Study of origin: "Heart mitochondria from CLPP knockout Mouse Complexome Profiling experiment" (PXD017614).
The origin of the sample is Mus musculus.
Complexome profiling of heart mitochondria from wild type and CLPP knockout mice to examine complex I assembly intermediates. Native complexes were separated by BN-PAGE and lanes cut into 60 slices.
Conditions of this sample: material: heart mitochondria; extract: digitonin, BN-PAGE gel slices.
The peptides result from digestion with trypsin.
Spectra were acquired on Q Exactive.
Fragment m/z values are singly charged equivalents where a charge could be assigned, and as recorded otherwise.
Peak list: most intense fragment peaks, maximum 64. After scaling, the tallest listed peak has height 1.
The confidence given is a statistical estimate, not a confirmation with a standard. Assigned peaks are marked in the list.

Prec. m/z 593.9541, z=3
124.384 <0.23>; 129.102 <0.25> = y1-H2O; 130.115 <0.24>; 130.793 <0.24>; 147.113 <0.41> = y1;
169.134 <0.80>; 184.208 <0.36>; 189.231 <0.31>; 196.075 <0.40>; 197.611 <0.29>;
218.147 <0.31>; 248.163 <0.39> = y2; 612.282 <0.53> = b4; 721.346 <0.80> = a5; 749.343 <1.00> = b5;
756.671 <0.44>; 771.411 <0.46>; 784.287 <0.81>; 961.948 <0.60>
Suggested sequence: RYEYHPVC(+57.02)ADLQTK, strong
Calculated mass: 1778.8410 Da
Bonds covered: 4 of 13
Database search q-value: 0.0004
Protein match: MICOS complex subunit Mic19 (Chchd3, Q9CRB9)
Position in protein: 176-189
Observed mass: 1778.840 Da
Order taken from the database: R1-Y4, P6-Q12